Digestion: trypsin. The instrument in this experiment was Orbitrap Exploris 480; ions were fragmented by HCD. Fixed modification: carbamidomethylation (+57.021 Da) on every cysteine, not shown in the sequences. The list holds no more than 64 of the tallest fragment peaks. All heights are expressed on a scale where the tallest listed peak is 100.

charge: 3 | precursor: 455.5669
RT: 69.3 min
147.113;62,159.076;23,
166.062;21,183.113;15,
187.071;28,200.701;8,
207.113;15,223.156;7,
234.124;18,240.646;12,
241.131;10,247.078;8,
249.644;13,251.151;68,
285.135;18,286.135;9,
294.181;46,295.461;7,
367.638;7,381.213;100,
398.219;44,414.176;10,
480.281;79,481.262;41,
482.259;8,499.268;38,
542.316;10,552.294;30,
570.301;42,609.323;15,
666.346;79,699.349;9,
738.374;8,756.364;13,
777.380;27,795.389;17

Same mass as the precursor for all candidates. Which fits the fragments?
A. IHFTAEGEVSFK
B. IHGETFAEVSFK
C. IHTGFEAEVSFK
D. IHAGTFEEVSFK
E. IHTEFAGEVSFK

Choice A (IHFTAEGEVSFK).

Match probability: 99%
Assigned peaks: y1+ at 147.113 | internal EG-CO at 159.076 | internal EG at 187.071 | a2+ at 223.156 | y4++ at 240.646 | b4-H2O++ at 241.131 | b2+ at 251.151 | internal HF at 285.135 | y2+ at 294.181 | y3+ at 381.213 | b3+ at 398.219 | y4+ at 480.281 | b4-H2O+ at 481.262 | b4+ at 499.268 | b5-H2O+ at 552.294 | b5+ at 570.301 | y5+ at 609.323 | y6+ at 666.346 | b6+ at 699.349 | b7+ at 756.364 | y7-H2O+ at 777.380 | y7+ at 795.389